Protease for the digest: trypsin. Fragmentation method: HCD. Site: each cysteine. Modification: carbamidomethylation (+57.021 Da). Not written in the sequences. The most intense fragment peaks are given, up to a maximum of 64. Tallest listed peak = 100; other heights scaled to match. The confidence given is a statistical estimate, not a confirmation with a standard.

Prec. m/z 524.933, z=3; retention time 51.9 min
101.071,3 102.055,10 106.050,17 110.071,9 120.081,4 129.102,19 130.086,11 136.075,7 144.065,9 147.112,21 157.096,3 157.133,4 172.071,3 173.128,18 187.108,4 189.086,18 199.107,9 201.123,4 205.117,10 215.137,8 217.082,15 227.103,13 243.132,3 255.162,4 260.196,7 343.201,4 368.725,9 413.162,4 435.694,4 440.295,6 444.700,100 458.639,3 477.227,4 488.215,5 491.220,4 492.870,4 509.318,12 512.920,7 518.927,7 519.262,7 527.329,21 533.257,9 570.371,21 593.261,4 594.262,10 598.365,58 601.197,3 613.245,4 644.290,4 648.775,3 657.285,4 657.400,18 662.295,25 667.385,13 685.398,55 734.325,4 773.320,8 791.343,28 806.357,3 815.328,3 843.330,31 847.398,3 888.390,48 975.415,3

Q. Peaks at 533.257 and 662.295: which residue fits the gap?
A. The two peaks differ by 129.038; this matches glutamate (E), residue mass 129.043.

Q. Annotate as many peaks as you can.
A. 147.112 = y1+, 533.257 = y4+, 662.295 = y5+, 791.343 = y6+, 888.390 = y7+, 444.700 = y7++, 975.415 = y8+, 488.215 = y8++, 440.295 = b4+, 527.329 = b5+, 598.365 = b6+, 685.398 = b7+, 343.201 = b7++, 129.102 = y1-H2O+, 130.086 = y1-NH3+, 644.290 = y5-H2O+, 773.320 = y6-H2O+, 435.694 = y7-H2O++, 509.318 = b5-H2O+, 255.162 = b5-H2O++, 667.385 = b7-H2O+, 570.371 = a6+, 657.400 = a7+, 518.927 = precursor-H2O+++, 519.262 = precursor-NH3+++, 199.107 = PE-CO internal, 227.103 = PE internal, 613.245 = PEEEQ internal, 101.071 = imm Q, 102.055 = imm E

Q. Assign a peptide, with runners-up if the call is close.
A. RILGSASPEEEQEK, probability 99%

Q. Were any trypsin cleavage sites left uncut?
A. It contains 1, located after R1.

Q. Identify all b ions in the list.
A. b4, b5, b6 and b7.

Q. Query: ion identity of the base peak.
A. m/z 444.700 corresponds to y7++, i.e. the last 7 residues (PEEEQEK), charge 2+.